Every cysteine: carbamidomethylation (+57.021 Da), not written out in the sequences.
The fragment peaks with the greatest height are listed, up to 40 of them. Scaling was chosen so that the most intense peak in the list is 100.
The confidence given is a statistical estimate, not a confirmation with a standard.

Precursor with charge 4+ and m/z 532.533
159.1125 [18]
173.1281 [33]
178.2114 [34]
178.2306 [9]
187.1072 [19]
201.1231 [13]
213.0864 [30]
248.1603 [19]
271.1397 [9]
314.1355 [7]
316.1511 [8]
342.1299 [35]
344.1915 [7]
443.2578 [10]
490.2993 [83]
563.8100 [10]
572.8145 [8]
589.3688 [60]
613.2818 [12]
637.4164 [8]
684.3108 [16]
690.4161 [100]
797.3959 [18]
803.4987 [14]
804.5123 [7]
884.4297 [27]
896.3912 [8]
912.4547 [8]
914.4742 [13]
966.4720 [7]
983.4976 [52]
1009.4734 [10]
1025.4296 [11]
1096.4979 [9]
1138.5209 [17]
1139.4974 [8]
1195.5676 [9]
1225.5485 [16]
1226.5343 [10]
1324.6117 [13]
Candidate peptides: {"VSLDVNHFAPDELTVK[GG]TK": 0.99}
Mods: a diglycine remnant of ubiquitin on K16
Elemental formula: C94H151N25O31
Calculated mass: 2126.1008 Da
Bonds covered: 10 of 17
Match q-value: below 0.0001
Species: Homo sapiens
Observed mass: 2126.103 Da
Residues whose order the peaks leave open: V1-S2, D4-F8, P10-D11, T17-K18
Peak identities:
a2+: 159.1125
internal SL-CO: 173.1281
b2+: 187.1072
internal SL: 201.1231
internal PD: 213.0864
y2+: 248.1603
internal SLD: 316.1511
internal PDE: 342.1299
internal K[GG]T: 344.1915
internal TVK[GG]: 443.2578
y3+: 490.2993
y9-H2O++: 563.8100
y9++: 572.8145
y4+: 589.3688
y5+: 690.4161
y6+: 803.4987
b8+: 912.4547
y15++: 914.4742
b9-NH3+: 966.4720
b9+: 983.4976
b11+: 1195.5676
b12+: 1324.6117

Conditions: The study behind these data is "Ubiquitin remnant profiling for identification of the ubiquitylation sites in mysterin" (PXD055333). The sample was prepared from Homo sapiens. Peptides were produced with trypsin as the protease. Mass spectrometer: Orbitrap Fusion Lumos. Fragmentation method: HCD.